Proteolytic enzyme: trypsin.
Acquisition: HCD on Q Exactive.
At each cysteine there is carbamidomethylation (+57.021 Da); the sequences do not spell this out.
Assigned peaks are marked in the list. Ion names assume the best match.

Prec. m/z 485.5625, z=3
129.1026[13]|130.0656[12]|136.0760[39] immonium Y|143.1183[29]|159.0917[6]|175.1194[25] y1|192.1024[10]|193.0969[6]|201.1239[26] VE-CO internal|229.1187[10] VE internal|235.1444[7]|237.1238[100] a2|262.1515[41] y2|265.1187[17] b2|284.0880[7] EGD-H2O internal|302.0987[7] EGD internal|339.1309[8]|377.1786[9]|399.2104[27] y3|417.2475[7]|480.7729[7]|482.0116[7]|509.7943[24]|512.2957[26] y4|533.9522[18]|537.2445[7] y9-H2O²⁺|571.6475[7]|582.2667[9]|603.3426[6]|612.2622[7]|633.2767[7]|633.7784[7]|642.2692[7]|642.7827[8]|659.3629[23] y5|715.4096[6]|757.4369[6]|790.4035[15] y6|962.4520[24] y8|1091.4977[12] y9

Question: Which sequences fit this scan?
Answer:
  TYVEGDMFLHSR, 0.99

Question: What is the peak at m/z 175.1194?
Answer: For m/z 175.1194, the assignment is y1: the last residue (R), charge 1+.

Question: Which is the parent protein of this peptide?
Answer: Transmembrane protein 117 (TMEM117, Q9H0C3), residues 373 to 384.